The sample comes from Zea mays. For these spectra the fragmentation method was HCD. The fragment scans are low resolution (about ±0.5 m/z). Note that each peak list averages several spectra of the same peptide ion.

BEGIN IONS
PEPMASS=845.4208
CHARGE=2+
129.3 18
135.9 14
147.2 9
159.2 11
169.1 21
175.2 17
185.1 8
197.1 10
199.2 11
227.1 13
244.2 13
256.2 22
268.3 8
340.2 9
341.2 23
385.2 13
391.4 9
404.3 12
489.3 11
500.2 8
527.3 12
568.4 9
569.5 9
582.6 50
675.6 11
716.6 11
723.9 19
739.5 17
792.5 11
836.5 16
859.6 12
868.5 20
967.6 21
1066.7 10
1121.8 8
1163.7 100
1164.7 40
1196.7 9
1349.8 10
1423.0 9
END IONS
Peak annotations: y1 +R = 175.2; y4 +AQD = 489.3; y6 +HL = 739.5; y7 +E = 868.5; y8 +V = 967.6; y9 +V = 1066.7; y10 +P = 1163.7; y10(2+) = 582.6; y11 +W = 1349.8; y11(2+) = 675.6; y12(2+) +P = 723.9; b2 +GA = 129.3; b3 +D = 244.2; b4 +P = 341.2; b5 +W = 527.3; b3-17 = 227.1; precursor-18(2+) = 836.5; W immonium = 159.2; y10 13C = 1164.7
First choice: GADPWPVVEHLAQDR 0.99
Mods: none; Theoretical neutral mass: 1688.8271 Da; Intensity explained: 65%; Backbone bonds with an ion: 10 of 14